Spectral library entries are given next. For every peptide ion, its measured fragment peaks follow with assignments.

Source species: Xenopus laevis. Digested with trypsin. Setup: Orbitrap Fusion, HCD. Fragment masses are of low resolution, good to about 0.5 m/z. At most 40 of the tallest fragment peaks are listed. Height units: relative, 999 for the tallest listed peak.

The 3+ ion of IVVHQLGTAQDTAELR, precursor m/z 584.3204
129.05 999
130.02 391
136.10 949
147.09 420
175.13 305 y1
185.23 460 a2
213.20 298 b2
235.16 587
244.12 236
262.11 477
263.14 324
288.23 431 y2
301.15 373
302.11 223
331.54 200
394.69 232
404.26 198
417.23 249 y3
437.16 227
488.24 312 y4
546.43 204
577.49 211
589.21 434 y5
590.29 275
618.57 192
642.19 190
690.33 239 b6
704.32 633 y6
705.27 342 y6 M+1
747.33 296 b7
815.41 254 y7-NH3
830.43 217 b8-H2O
832.42 357 y7
866.30 228
867.36 195
869.43 500
904.41 247
905.30 197
907.41 766
934.55 202
Chance of being right: 0.99

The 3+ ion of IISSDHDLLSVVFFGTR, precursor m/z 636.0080
120.17 163 F immonium
136.08 258
173.13 178
175.10 269 y1
185.17 146
199.23 504 a2
200.09 160
201.26 149
226.16 147
341.20 186
352.07 224
381.10 147
423.17 219
444.27 165
468.11 187
470.12 193
480.20 466 y4
485.26 746
567.97 173
627.27 999 y5
628.28 336 y5 M+1
655.12 222
689.28 490
726.36 548 y6
733.94 164
768.39 283 b7
776.32 485
777.35 205
790.60 151
823.21 160
840.36 195 y15++
847.43 391
854.91 248
881.38 218 b8
903.14 174
912.52 423 y8
994.40 165 b9
1025.46 170 y9
1063.52 329 b10-H2O
1064.54 236 b10-H2O M+1
Chance of being right: 0.99

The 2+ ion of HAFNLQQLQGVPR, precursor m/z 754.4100
129.08 687
136.09 369
147.11 325
175.12 262 y1
181.13 375 a2
186.08 416
209.16 999 b2
242.14 190
244.07 224
248.13 267
272.20 342 y2
299.15 188
338.20 423 b3-H2O
356.14 200 b3
428.19 218 y4
470.14 165 b4
556.26 180 y5
573.43 188
583.26 206 b5
625.12 220
645.31 268
669.38 188 y6
722.01 337
745.63 789 prec-H2O++
746.31 278
903.42 187
925.48 391 y8
926.46 260 y8 M+1
949.40 501
950.38 262
1038.54 192 y9
1148.45 515
1149.47 165
1152.55 388 y10
1153.57 246 y10 M+1
1261.64 168
1299.65 900 y11
1300.66 789 y11 M+1
1370.76 391 y12
1371.78 318 y12 M+1
Chance of being right: 0.99

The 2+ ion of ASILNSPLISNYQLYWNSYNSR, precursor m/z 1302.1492
211.19 263
228.15 185
254.15 865 b3-H2O
262.22 209 y2
272.19 407 b3
298.22 194
315.19 176
324.21 193
341.19 264
385.28 173 b4
411.18 170
412.30 160
455.21 159
497.20 190
539.23 262 y4
551.24 163
569.22 175 b6-NH3
586.49 290 b6
626.23 488 y5
740.25 680 y6
741.27 187 y6 M+1
778.44 177 b8-H2O
779.43 232 b8-NH3
892.53 184 b9-NH3
926.45 999 y7
927.39 497 y7 M+1
1089.43 956 y8
1090.43 747 y8 M+1
1091.37 189
1202.52 392 y9
1203.54 355 y9 M+1
1330.54 448 y10
1331.58 266 y10 M+1
1493.65 341 y11
1494.65 279 y11 M+1
1607.66 164 y12
1608.73 192 y12 M+1
1694.76 600 y13
1695.69 696 y13 M+1
1696.61 316
Chance of being right: 0.99